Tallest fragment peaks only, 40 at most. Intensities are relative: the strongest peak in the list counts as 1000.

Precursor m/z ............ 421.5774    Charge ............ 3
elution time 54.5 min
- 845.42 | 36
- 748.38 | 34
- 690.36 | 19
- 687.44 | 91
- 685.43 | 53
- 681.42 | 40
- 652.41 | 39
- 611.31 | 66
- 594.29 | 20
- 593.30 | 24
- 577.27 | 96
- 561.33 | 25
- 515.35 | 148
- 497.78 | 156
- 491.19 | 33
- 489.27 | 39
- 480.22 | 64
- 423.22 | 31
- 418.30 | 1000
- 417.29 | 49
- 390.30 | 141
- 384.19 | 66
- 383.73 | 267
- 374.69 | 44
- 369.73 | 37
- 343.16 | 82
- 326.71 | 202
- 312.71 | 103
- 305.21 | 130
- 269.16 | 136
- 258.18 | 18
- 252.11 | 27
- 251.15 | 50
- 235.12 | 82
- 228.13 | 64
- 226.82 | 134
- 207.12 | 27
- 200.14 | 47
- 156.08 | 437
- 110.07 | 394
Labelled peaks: 110.07 [H immonium]; 156.08 [y1]; 200.14 [int. NI-CO]; 207.12 [int. PH-CO]; 228.13 [int. NI]; 235.12 [int. PH]; 251.15 [y2-H2O]; 252.11 [int. HN]; 269.16 [y2]; 305.21 [whole tag]; 326.71 [b3++]; 343.16 [int. NID]; 374.69 [y6++]; 383.73 [b4++]; 384.19 [y3]; 390.30 [a1]; 418.30 [b1]; 423.22 [y7++]; 480.22 [int. HNID]; 489.27 [b6-NH3++]; 497.78 [b6++]; 515.35 [b2]; 577.27 [int. PHNID]; 593.30 [y5-H2O]; 594.29 [y5-NH3]; 611.31 [y5]; 652.41 [b3]; 690.36 [int. PHNIDL]; 748.38 [y6]; 845.42 [y7]
Matches:
#1 (+304.21)-LPHNIDLH, confident
Modified residues: a TMTpro tag on the N-terminus; Elemental formula: C51[13C]7H92N14[15N]2O15; Monoisotopic mass: 1261.7104 Da; Precursor error: +0.0 ppm; Matched intensity: 87%; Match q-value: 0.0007; Protein match: Copper-containing nitrite reductase (Bd2608, Q6MK08); Position in protein: 107-114; Taxon: Bdellovibrio bacteriovorus; Neutral mass: 1261.710 Da; Stretches of unproven order: none

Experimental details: The protease used was trypsin. The measurements were made on Orbitrap Fusion Lumos.